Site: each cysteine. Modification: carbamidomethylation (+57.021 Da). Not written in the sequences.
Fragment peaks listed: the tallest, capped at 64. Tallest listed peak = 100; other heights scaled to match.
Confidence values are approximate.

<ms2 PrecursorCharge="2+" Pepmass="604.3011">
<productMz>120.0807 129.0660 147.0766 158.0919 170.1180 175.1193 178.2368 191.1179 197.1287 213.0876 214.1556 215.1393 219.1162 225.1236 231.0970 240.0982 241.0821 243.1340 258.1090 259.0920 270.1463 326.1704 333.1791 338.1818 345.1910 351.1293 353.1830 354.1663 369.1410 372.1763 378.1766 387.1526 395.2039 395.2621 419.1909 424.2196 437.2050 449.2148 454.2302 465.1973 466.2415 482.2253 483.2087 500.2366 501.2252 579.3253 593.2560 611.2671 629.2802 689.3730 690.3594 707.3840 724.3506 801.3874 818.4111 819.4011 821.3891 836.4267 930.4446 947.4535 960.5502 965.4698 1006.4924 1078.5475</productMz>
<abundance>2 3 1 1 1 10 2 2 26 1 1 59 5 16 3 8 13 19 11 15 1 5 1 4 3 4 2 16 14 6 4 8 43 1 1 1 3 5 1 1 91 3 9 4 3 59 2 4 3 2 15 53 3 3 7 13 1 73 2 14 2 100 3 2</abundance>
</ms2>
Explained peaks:
* 175.1193 = y1 +R
* 338.1818 = y2 +Y
* 395.2039 = y3 +G
* 466.2415 = y4 +A
* 579.3253 = y5 +I
* 707.3840 = y6 +Q
* 836.4267 = y7 +E
* 965.4698 = y8 +E
* 1078.5475 = y9 +L
* 243.1340 = b2 +EL
* 372.1763 = b3 +E
* 629.2802 = b5 +EQ
* 158.0919 = y1-NH3
* 378.1766 = y3-NH3
* 449.2148 = y4-NH3
* 690.3594 = y6-NH3
* 818.4111 = y7-H2O
* 819.4011 = y7-NH3
* 947.4535 = y8-H2O
* 225.1236 = b2-H2O
* 354.1663 = b3-H2O
* 483.2087 = b4-H2O
* 611.2671 = b5-H2O
* 724.3506 = b6-H2O
* 215.1393 = a2
* 129.0660 = int. AG
* 231.0970 = int. EE-CO
* 240.0982 = int. EQ-H2O
* 241.0821 = int. EE-H2O
* 258.1090 = int. EQ
* 259.0920 = int. EE
* 369.1410 = int. EEQ-H2O
* 387.1526 = int. EEQ
* 500.2366 = int. LEEQ
Leading candidate: ELEEQIAGYR [very high]
Precursor mass error: -0.3 ppm | Matched intensity: 89% | Bond coverage: 9 of 9 | Order not shown by the fragments: none

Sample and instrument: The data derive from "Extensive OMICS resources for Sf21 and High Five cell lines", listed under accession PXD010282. The study covers Spodoptera frugiperda and Trichoplusia ni. Sample details: strain: High Five; material: cells; extract: tryptic peptides, high pH reversed-phase prefractionated; method: MaxQuant Andromeda peak list, HCD FTMS. The digestion used trypsin. These are deconvoluted peaks, so an ion of higher charge, the precursor included, can appear at its 1+ m/z.